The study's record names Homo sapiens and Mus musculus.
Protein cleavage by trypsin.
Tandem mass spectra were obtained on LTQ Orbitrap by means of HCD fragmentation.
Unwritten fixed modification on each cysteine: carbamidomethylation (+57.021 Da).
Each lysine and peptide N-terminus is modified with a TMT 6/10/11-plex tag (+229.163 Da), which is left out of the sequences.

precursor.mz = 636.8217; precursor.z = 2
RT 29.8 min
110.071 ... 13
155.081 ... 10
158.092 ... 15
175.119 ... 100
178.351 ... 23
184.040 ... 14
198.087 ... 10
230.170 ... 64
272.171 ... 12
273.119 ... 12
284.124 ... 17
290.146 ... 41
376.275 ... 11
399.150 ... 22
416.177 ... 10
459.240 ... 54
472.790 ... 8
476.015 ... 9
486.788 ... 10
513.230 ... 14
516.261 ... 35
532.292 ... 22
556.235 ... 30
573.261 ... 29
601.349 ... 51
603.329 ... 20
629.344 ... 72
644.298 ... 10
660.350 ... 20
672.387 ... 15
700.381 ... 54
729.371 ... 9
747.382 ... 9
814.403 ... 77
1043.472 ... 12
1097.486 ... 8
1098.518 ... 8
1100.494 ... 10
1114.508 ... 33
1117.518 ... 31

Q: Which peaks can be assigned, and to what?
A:
  175.119 y1 +R
  290.146 y2 +D
  573.261 y5 +PGE
  644.298 y6 +A
  814.403 y8 +GL
  459.240 b3 +GGN(deam)
  516.261 b4 +G
  629.344 b5 +L
  700.381 b6 +A
  1098.518 b10
  158.092 y1-NH3
  273.119 y2-NH3
  556.235 y5-NH3
  601.349 a5
  672.387 a6
  155.081 int. PG
  284.124 int. PGE
  399.150 int. PGED
  230.170 whole tag

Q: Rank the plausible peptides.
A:
  GGN(deam)GLAPGEDR: 0.98